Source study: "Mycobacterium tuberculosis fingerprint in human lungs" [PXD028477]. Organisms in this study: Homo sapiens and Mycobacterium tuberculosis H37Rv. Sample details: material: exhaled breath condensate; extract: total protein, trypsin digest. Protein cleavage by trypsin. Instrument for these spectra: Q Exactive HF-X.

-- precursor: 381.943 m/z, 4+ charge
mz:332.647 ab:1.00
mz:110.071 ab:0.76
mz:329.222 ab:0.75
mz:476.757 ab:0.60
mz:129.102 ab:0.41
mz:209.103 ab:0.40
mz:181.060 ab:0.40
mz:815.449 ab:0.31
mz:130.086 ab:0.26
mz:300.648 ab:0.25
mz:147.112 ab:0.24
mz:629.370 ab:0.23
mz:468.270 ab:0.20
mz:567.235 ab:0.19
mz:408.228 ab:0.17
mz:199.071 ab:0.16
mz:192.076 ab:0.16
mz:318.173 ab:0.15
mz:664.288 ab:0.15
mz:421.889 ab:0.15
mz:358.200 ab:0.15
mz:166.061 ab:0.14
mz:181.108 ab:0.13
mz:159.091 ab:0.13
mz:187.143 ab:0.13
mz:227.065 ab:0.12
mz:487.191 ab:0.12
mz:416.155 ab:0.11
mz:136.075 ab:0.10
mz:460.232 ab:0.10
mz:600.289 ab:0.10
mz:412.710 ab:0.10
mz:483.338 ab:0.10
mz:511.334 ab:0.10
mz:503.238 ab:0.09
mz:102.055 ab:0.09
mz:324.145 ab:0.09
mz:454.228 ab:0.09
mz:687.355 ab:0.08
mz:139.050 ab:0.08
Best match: EDNTIHWTRPQK (fairly high, 85%)
Modified residues: none | Molecular formula: C66H101N21O21 | Calculated mass: 1523.7481 Da | Matched intensity: 38% | Backbone bonds with an ion: 4 of 11 | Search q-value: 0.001 | Observed mass: 1523.743 Da | Residues whose order the peaks leave open: E1-I5, T8-Q11
Labelled peaks:
y1 +K	147.112
y5	629.370
y6 +W	815.449
y6++	408.228
y7++ +H	476.757
y7+++	318.173
y1-H2O	129.102
y1-NH3	130.086
b2-H2O	227.065
a1	102.055
immonium H	110.071
immonium W	159.091